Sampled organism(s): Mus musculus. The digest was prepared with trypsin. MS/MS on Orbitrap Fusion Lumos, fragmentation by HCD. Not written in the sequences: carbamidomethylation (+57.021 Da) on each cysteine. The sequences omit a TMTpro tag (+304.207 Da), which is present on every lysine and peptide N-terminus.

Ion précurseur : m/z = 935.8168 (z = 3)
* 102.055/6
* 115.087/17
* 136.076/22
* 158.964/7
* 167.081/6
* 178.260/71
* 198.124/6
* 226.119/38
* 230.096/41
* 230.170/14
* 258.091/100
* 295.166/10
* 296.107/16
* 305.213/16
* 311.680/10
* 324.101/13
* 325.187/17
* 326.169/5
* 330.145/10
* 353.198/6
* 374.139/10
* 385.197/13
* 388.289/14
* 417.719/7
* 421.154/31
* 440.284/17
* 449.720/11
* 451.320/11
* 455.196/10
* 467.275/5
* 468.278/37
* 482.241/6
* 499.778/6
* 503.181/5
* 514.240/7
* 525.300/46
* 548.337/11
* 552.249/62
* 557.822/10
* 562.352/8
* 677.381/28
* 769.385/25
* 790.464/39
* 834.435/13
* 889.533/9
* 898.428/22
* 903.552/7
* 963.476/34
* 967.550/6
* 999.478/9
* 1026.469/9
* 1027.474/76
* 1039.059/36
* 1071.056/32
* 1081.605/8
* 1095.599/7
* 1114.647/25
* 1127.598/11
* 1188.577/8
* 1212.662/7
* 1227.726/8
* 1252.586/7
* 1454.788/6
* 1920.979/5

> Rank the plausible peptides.
YGPM[+15.9949]EEPQVIEKDLPCYL (confidence 0.99)

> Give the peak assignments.
b6 1027.47 | y4 552.25 | b2 525.30 | int IEKD 790.46 | b1 468.28 | b6-CH4SO 963.48 | b13++ 1071.06 | int PCY 421.15 | int EKD 677.38 | b4 769.39 | b5 898.43 | immonium Y 136.08 | a1 440.28 | int PQV 325.19 | tag ion 305.21 | b5-CH4SO 834.44 | b14++ 1127.60 | y2 295.17 | int PM[+15.9949]E 374.14 | y3 455.20 | a6 999.48 | y7 1212.66 | b8 1252.59 | y9 1454.79 | immonium E 102.06 | int PM[+15.9949]EE 503.18 | int DLP 326.17